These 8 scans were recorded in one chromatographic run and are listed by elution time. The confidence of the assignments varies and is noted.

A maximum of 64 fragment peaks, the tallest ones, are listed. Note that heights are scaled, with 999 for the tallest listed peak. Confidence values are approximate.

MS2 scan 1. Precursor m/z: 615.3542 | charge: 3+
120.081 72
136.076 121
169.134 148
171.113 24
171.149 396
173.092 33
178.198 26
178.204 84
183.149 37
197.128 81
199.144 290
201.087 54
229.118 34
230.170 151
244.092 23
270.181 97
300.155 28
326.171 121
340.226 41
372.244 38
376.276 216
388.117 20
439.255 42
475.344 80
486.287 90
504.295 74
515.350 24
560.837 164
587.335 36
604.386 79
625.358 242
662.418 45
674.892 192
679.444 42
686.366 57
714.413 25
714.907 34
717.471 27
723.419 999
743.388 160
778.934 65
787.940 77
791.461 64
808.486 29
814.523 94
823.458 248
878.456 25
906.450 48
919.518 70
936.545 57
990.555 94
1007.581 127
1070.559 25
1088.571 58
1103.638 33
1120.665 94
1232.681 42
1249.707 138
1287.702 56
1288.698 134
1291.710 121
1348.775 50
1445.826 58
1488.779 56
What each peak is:
* 376.276 = y_1 +K(+229.16)
* 679.444 = y_3 +FR
* 340.226 = y_3++
* 808.486 = y_4 +E
* 936.545 = y_5 +Q
* 1007.581 = y_6 +A
* 504.295 = y_6++
* 1120.665 = y_7 +L
* 560.837 = y_7++
* 1249.707 = y_8 +E
* 625.358 = y_8++
* 1348.775 = y_9 +V
* 674.892 = y_9++
* 1445.826 = y_10 +P
* 723.419 = y_10++
* 787.940 = y_11++ +E
* 823.458 = y_12++ +A
* 199.144 = b_2 +VV
* 270.181 = b_3 +A
* 515.350 = y_2-NH3
* 662.418 = y_3-NH3
* 791.461 = y_4-NH3
* 919.518 = y_5-NH3
* 990.555 = y_6-NH3
* 1103.638 = y_7-NH3
* 1232.681 = y_8-NH3
* 714.413 = y_10-H2O++
* 714.907 = y_10-NH3++
* 778.934 = y_11-H2O++
* 171.149 = a_2
* 169.134 = PV-CO internal
* 171.113 = VA internal
* 173.092 = AE-CO internal
* 197.128 = PV internal
* 201.087 = AE internal
* 229.118 = VE internal
* 300.155 = VAE internal
* 326.171 = EPV internal
* 439.255 = PVEL internal
* 120.081 = F immonium
* 230.170 = whole tag
Candidate sequences: {"VVAEPVELAQEFRK(+229.16)": "secure, 99%"}
Chemical formula: C81[13C]4H139N20[15N]O24

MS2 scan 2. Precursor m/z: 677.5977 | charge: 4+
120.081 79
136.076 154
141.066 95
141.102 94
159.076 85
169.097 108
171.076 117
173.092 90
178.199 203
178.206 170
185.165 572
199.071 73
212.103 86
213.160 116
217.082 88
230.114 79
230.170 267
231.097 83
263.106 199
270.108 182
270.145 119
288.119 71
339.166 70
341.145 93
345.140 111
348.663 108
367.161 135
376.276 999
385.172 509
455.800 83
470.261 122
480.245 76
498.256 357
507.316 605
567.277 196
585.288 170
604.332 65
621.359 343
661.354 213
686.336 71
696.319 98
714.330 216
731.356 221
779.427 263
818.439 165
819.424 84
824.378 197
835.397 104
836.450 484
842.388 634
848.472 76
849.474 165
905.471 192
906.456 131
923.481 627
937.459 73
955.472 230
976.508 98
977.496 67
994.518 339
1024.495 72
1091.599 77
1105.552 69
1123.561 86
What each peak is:
* 376.276 = y_1 +K(+229.16)
* 507.316 = y_2 +M
* 621.359 = y_3 +N
* 779.427 = y_5 +TG
* 836.450 = y_6 +G
* 923.481 = y_7 +S
* 994.518 = y_8 +A
* 1123.561 = y_9 +E
* 213.160 = b_2 +VI
* 604.332 = y_3-NH3
* 661.354 = y_4-NH3
* 818.439 = y_6-H2O
* 819.424 = y_6-NH3
* 905.471 = y_7-H2O
* 906.456 = y_7-NH3
* 976.508 = y_8-H2O
* 977.496 = y_8-NH3
* 1105.552 = y_9-H2O
* 185.165 = a_2
* 141.066 = GT-H2O internal
* 141.102 = PA-CO internal
* 159.076 = GT internal
* 169.097 = PA internal
* 173.092 = AT internal
* 199.071 = TD-H2O internal
* 212.103 = TAG-H2O internal
* 217.082 = TD internal
* 230.114 = TAG internal
* 231.097 = TE internal
* 270.108 = ATD-H2O internal
* 270.145 = PAT internal
* 288.119 = ATD internal
* 345.140 = SEQ internal
* 385.172 = PATD internal
* 498.256 = PATDL internal
* 585.288 = PATDLS internal
* 230.170 = whole tag
Candidate sequences: {"VIPATDLSEQISTAGTEASGTGNMK(+229.16)": "probable, 90%"}
Chemical formula: C110[13C]4H192N29[15N]O43S

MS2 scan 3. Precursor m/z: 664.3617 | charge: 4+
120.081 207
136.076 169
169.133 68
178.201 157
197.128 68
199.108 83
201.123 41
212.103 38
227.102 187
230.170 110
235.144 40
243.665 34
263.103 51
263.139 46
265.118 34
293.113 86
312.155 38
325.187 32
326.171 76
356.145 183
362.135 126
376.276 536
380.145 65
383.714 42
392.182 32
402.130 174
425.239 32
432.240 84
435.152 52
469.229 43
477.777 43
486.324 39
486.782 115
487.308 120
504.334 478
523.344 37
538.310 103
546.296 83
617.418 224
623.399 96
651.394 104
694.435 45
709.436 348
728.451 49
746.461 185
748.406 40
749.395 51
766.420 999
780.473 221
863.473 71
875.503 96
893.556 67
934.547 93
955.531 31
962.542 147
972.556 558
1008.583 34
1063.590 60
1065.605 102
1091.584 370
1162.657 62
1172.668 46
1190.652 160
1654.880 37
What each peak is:
* 376.276 = y_1 +K(+229.16)
* 504.334 = y_2 +Q
* 617.418 = y_3 +L
* 746.461 = y_4 +E
* 875.503 = y_5 +E
* 972.556 = y_6 +P
* 486.782 = y_6++
* 1172.668 = y_8 +SL
* 538.310 = b_6
* 651.394 = b_7 +L
* 766.420 = b_8 +D
* 383.714 = b_8++
* 863.473 = b_9 +P
* 432.240 = b_9++
* 962.542 = b_10 +V
* 1091.584 = b_11 +E
* 546.296 = b_11++
* 1190.652 = b_12 +V
* 486.324 = y_2-H2O
* 487.308 = y_2-NH3
* 728.451 = y_4-H2O
* 955.531 = y_6-NH3
* 477.777 = y_6-H2O++
* 748.406 = b_8-H2O
* 749.395 = b_8-NH3
* 623.399 = a_7
* 934.547 = a_10
* 1063.590 = a_11
* 1162.657 = a_12
* 169.133 = PV-CO internal
* 197.128 = PV internal
* 199.108 = PE-CO internal
* 201.123 = SL internal
* 212.103 = GPG internal
* 227.102 = PE internal
* 235.144 = VY-CO internal
* 263.139 = VY internal
* 265.118 = YE-CO internal
* 293.113 = YE internal
* 312.155 = DPV internal
* 325.187 = LGPG internal
* 326.171 = LDP internal
* 356.145 = PEE internal
* 362.135 = YES-H2O internal
* 380.145 = YES internal
* 392.182 = EVY internal
* 425.239 = LDPV internal
* 469.229 = LPEE internal
* 136.076 = Y immonium
* 230.170 = whole tag
Candidate sequences: {"RLGPGGLDPVEVYESLPEELQK(+229.16)": "secure, 99%"}
Chemical formula: C116[13C]4H193N28[15N]O38

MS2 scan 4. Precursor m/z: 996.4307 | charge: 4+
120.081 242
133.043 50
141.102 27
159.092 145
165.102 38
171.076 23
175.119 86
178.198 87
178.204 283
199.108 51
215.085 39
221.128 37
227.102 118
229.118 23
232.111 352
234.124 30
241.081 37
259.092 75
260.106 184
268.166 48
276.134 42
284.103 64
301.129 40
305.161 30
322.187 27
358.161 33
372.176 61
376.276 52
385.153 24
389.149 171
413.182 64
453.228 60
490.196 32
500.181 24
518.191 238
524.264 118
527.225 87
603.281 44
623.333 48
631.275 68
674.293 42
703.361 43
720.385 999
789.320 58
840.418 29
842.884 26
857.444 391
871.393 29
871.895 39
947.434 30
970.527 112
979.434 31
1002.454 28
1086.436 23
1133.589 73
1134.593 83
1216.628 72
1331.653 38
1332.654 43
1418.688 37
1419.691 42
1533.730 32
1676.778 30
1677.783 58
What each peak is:
* 175.119 = y_1 +R
* 322.187 = y_2 +F
* 453.228 = y_3 +M
* 524.264 = y_4 +A
* 623.333 = y_5 +V
* 720.385 = y_6 +P
* 857.444 = y_7 +H
* 970.527 = y_8 +L
* 1133.589 = y_9 +Y
* 260.106 = b_2 +C(+57.02)V
* 389.149 = b_3 +E
* 518.191 = b_4 +E
* 631.275 = b_5 +L
* 305.161 = y_2-NH3
* 703.361 = y_6-NH3
* 840.418 = y_7-NH3
* 1216.628 = y_10-CH4SO
* 1331.653 = y_11-CH4SO
* 1418.688 = y_12-CH4SO
* 1676.778 = y_15-CH4SO
* 500.181 = b_4-H2O
* 133.043 = a_1
* 232.111 = a_2
* 490.196 = a_4
* 603.281 = a_5
* 199.108 = PE-CO internal
* 227.102 = PE internal
* 229.118 = VE internal
* 241.081 = EE-H2O internal
* 259.092 = EE internal
* 268.166 = PVA internal
* 276.134 = FQ internal
* 301.129 = WN internal
* 358.161 = VEE internal
* 372.176 = EEL internal
* 413.182 = PEW internal
* 527.225 = PEWN internal
* 674.293 = PEWNF internal
* 789.320 = PEWNFD internal
* 120.081 = F immonium
* 159.092 = W immonium
* 1134.593 = y_9 M+1
* 1332.654 = y_11-CH4SO M+1
* 1419.691 = y_12-CH4SO M+1
* 1677.783 = y_15-CH4SO M+1
Candidate sequences: {"C(+57.02)VEELPEWNFDGSSTFQSEGSNSDM(+15.99)YLHPVAMFR": "probable, 85%"}
Chemical formula: C173H248N44O59S3

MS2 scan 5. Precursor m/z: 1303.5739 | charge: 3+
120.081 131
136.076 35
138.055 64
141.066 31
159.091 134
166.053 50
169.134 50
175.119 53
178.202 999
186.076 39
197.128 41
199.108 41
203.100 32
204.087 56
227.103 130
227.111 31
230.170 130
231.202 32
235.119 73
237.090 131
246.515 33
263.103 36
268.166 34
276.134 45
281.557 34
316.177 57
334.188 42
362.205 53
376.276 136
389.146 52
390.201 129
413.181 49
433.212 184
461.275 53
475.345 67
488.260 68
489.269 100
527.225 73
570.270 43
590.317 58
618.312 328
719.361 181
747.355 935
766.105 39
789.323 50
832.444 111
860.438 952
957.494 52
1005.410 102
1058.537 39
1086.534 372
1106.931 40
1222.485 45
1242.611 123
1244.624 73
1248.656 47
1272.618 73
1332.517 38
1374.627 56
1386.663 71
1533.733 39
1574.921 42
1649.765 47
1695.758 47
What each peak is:
* 166.053 = y_1 +M(+15.99)
* 237.090 = y_2 +A
* 433.212 = y_4 +PV
* 570.270 = y_5 +H
* 390.201 = b_1 +(+229.16)-C(+57.02)
* 489.269 = b_2 +V
* 618.312 = b_3 +E
* 747.355 = b_4 +E
* 860.438 = b_5 +L
* 957.494 = b_6 +P
* 1086.534 = b_7 +E
* 1272.618 = b_8 +W
* 1386.663 = b_9 +N
* 1533.733 = b_10 +F
* 362.205 = a_1
* 461.275 = a_2
* 590.317 = a_3
* 719.361 = a_4
* 832.444 = a_5
* 1058.537 = a_7
* 1244.624 = a_8
* 169.134 = PV-CO internal
* 197.128 = PV internal
* 199.108 = PE-CO internal
* 227.103 = PE internal
* 235.119 = HP internal
* 263.103 = FD internal
* 268.166 = PVA internal
* 276.134 = FQ internal
* 334.188 = HPV internal
* 413.181 = PEW internal
* 527.225 = PEWN internal
* 789.323 = PEWNFD internal
* 120.081 = F immonium
* 136.076 = Y immonium
* 159.091 = W immonium
* 230.170 = whole tag
Candidate sequences: {"(+229.16)-C(+57.02)VEELPEWNFDGSSTFQSEGSNSDMYLHPVAM(+15.99)": "probable, 90%"}
Chemical formula: C166[13C]4H247N40[15N]O59S3

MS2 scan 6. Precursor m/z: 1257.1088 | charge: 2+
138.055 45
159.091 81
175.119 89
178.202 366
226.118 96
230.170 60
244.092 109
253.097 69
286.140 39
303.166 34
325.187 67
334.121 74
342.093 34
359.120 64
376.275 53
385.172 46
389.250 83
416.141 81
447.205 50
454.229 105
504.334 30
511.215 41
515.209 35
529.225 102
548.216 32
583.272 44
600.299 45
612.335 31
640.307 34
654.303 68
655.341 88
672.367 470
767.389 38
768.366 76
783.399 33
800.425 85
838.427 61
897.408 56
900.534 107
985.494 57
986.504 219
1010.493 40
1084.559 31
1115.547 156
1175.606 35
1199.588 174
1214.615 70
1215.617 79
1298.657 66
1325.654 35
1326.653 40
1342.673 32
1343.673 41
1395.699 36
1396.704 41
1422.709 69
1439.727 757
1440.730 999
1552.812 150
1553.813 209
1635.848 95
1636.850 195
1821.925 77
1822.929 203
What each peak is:
* 175.119 = y_1 +R
* 389.250 = y_3 +TL
* 672.367 = y_6 +PGE
* 800.425 = y_7 +Q
* 986.504 = y_8 +W
* 1115.547 = y_9 +E
* 1214.615 = y_10 +V
* 1342.673 = y_11 +Q
* 1439.727 = y_12 +P
* 1552.812 = y_13 +L
* 286.140 = b_3 +LGD
* 529.225 = b_5 +QD
* 655.341 = y_6-NH3
* 783.399 = y_7-NH3
* 1325.654 = y_11-NH3
* 1422.709 = y_12-NH3
* 1635.848 = y_14-CH4SO
* 1821.925 = y_15-CH4SO
* 511.215 = b_5-H2O
* 897.408 = b_8-CH4SO
* 1010.493 = b_9-CH4SO
* 325.187 = PQV internal
* 359.120 = DQD internal
* 385.172 = PGET internal
* 416.141 = GDQD internal
* 447.205 = WM(+15.99)L internal
* 454.229 = PQVE internal
* 548.216 = DVWM(+15.99) internal
* 640.307 = PQVEW internal
* 768.366 = PQVEWQ internal
* 159.091 = W immonium
* 1215.617 = y_10 M+1
* 1326.653 = y_11-NH3 M+1
* 1343.673 = y_11 M+1
* 1440.730 = y_12 M+1
* 1553.813 = y_13 M+1
Candidate sequences: {"LGDQDVWM(+15.99)LPQVEWQPGETLR": "secure, 98%"}
Chemical formula: C112H169N29O35S

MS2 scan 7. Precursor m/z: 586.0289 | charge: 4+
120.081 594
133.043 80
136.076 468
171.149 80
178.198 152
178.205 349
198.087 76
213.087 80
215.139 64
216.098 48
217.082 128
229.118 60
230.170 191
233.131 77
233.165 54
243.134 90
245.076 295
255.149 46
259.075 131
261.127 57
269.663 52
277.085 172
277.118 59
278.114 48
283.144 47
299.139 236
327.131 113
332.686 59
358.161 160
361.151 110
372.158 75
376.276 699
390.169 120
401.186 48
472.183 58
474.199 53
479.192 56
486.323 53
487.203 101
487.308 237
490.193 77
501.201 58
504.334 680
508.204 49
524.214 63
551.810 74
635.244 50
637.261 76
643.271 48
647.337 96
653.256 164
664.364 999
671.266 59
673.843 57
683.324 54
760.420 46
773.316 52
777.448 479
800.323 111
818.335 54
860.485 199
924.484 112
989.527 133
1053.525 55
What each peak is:
* 376.276 = y_1 +K(+229.16)
* 504.334 = y_2 +Q
* 664.364 = y_3 +C(+57.02)
* 332.686 = y_3++
* 777.448 = y_4 +L
* 924.484 = y_5 +M(+15.99)
* 1053.525 = y_6 +E
* 327.131 = b_2 +YY
* 671.266 = b_6
* 818.335 = b_7 +F
* 486.323 = y_2-H2O
* 487.308 = y_2-NH3
* 647.337 = y_3-NH3
* 760.420 = y_4-NH3
* 860.485 = y_5-CH4SO
* 989.527 = y_6-CH4SO
* 524.214 = b_5-H2O
* 653.256 = b_6-H2O
* 800.323 = b_7-H2O
* 299.139 = a_2
* 643.271 = a_6
* 198.087 = GGT-H2O internal
* 215.139 = EL-CO internal
* 216.098 = GGT internal
* 217.082 = DE-CO internal
* 229.118 = ID internal
* 233.131 = M(+15.99)L-CO internal
* 243.134 = EL internal
* 245.076 = DE internal
* 259.075 = EM(+15.99)-H2O internal
* 261.127 = M(+15.99)L internal
* 277.085 = EM(+15.99) internal
* 277.118 = EF internal
* 278.114 = YGG internal
* 358.161 = IDE internal
* 372.158 = LEM(+15.99)-H2O internal
* 390.169 = LEM(+15.99) internal
* 487.203 = DELE internal
* 120.081 = F immonium
* 133.043 = C(cam) immonium
* 136.076 = Y immonium
* 230.170 = whole tag
Candidate sequences: {"YYGGTEFIDELEM(+15.99)LC(+57.02)QK(+229.16)": "secure, 99%"}
Chemical formula: C101[13C]4H158N21[15N]O34S2

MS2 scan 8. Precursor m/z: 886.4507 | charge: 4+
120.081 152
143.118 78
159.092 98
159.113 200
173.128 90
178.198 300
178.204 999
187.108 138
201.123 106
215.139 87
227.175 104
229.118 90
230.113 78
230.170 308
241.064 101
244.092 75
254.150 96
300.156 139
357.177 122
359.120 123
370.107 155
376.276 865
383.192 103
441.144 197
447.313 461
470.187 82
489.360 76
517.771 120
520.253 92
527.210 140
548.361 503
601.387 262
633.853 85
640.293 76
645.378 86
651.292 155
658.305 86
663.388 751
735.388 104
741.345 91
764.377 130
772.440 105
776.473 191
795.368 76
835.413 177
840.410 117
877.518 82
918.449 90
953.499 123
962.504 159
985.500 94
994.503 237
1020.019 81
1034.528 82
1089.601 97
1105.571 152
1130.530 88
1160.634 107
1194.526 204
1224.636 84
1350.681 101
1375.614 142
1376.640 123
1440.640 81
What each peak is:
* 376.276 = y_1 +K(+229.16)
* 447.313 = y_2 +A
* 548.361 = y_3 +T
* 663.388 = y_4 +D
* 776.473 = y_5 +I
* 877.518 = y_6 +T
* 1224.636 = y_9 +AM(+15.99)E
* 994.503 = y_16++
* 962.504 = y_25+++
* 187.108 = b_2 +SV
* 658.305 = b_7
* 645.378 = y_4-H2O
* 1089.601 = y_8-CH4SO
* 1160.634 = y_9-CH4SO
* 985.500 = y_16-H2O++
* 470.187 = b_5-H2O
* 527.210 = b_6-H2O
* 640.293 = b_7-H2O
* 741.345 = b_8-H2O
* 840.410 = b_9-H2O
* 953.499 = b_10-H2O
* 159.113 = a_2
* 173.128 = TV-CO internal
* 201.123 = TV internal
* 215.139 = IT internal
* 229.118 = LD internal
* 244.092 = DAG internal
* 300.156 = IGE internal
* 357.177 = DAGI internal
* 359.120 = DDAG internal
* 383.192 = GLDP internal
* 520.253 = PGLDH internal
* 651.292 = PGLDHM internal
* 230.170 = whole tag
Candidate sequences: {"SVDDAGITVIGELGLDPGLDHMLAM(+15.99)ETIDTAK(+229.16)": "favoured, 80%", "SVDDAGITVIGELGLDPGLDHM(+15.99)LAMETIDTAK(+229.16)": "outside chance, 5%"}
Localization is not certain.

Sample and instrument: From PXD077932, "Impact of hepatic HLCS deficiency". Sample organism: Mus musculus. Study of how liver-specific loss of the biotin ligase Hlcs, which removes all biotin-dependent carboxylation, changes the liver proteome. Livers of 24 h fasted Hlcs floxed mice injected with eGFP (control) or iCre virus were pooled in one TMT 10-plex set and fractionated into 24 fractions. The digest was prepared with trypsin. Recorded with HCD fragmentation (instrument: Orbitrap Fusion Lumos).